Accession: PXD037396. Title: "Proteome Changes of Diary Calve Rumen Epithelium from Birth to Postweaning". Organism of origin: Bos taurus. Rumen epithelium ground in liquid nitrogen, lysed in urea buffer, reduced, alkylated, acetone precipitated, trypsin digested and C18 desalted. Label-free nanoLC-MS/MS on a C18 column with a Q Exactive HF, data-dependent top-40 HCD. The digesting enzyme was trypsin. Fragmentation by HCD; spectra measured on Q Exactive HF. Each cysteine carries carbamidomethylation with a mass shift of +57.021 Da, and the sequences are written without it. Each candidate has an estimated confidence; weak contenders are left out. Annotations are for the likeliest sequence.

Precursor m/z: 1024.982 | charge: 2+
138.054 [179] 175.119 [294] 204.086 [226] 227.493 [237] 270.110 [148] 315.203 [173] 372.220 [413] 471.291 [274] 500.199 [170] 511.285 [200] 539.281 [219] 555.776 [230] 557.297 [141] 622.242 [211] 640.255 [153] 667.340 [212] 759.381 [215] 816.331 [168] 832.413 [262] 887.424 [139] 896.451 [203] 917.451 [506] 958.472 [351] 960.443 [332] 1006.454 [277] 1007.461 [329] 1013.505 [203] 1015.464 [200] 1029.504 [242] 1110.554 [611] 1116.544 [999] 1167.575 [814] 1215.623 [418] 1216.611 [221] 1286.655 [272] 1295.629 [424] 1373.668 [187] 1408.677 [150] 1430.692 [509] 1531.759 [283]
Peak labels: {"315.203": "y(3)", "372.220": "y(4)", "471.291": "y(5)", "759.381": "y(7)", "887.424": "y(8)", "958.472": "y(9)", "1029.504": "y(10)", "1116.544": "y(11)", "1215.623": "y(12)", "1286.655": "y(13)", "1373.668": "y(14)", "1430.692": "y(15)", "1531.759": "y(16)", "270.110": "b(3)-H2O", "500.199": "b(5)-H2O", "816.331": "b(9)-H2O"}
Likeliest peptide: GTETETGSAVSAAQCQVGPAK
Probability: 99%
Mods: only the fixed ones
Calculated monoisotopic mass: 2047.9480 Da
Explained intensity: 42%
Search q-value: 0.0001
Protein: Translation initiation factor eIF2B subunit delta (EIF2B4, Q3T058)
Location: 55-75
Organism: Bos taurus
Observed mass: 2047.949 Da
Stretches of unproven order: G1-E5, C15-Q16, P19-K21